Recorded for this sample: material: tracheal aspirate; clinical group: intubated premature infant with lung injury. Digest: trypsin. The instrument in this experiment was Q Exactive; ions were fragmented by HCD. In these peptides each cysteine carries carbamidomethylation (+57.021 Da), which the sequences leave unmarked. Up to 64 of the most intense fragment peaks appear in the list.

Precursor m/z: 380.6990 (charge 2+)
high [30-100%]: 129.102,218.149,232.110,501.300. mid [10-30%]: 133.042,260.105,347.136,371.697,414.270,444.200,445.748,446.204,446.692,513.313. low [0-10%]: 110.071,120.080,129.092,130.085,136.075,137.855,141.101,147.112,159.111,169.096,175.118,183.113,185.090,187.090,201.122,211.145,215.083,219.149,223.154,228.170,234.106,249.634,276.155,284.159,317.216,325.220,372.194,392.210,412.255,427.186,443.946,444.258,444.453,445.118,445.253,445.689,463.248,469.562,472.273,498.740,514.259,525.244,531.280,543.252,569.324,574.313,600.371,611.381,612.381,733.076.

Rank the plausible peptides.
CVSPVKA
How sure: 98%

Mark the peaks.
133.042  a(1)
185.090  internal-SP
201.122  y(2)-NH3
218.149  y(2)
228.170  internal-VK
232.110  a(2)
260.105  b(2)
284.159  internal-VSP
317.216  y(3)
325.220  internal-PVK
347.136  b(3)
371.697  precursor-H2O 2+
412.255  internal-SPVK
414.270  y(4)
501.300  y(5)
525.244  b(5)-H2O
543.252  b(5)
600.371  y(6)

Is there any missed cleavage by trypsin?
Yes: after K6 (1 in all).